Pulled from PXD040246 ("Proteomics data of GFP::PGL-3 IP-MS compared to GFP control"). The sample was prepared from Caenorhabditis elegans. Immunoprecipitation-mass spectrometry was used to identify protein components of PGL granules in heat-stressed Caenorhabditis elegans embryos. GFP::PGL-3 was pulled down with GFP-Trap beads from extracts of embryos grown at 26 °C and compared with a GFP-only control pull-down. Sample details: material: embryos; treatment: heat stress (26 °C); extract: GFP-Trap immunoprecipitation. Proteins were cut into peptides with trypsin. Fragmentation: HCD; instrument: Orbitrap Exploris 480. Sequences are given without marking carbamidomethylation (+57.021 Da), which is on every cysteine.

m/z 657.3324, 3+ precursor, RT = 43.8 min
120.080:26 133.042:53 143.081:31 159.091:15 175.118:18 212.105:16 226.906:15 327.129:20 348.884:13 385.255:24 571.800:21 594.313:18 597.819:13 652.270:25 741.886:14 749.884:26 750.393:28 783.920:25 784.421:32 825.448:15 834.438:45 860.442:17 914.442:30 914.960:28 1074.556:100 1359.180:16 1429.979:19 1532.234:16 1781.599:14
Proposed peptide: AACTELLHPLVLSCETR
Probability correct: 90%
PTMs: only the fixed ones; Formula: C83H140N24O27S2; Monoisotopic mass: 1968.9761 Da; Precursor mass error: -0.4 ppm; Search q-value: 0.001; From protein: Monensin-resistant homolog 2 (mon-2, Q19338)
Fragment annotation: immonium C(cam) at 133.042, b_2 at 143.081, y_1 at 175.118, b_11-H2O^2 at 594.313, y_5 at 652.270, y_13^2 at 783.920, y_13^2 isotope at 784.421, y_14^2 at 834.438, y_15^2 at 914.442, y_9 at 1074.556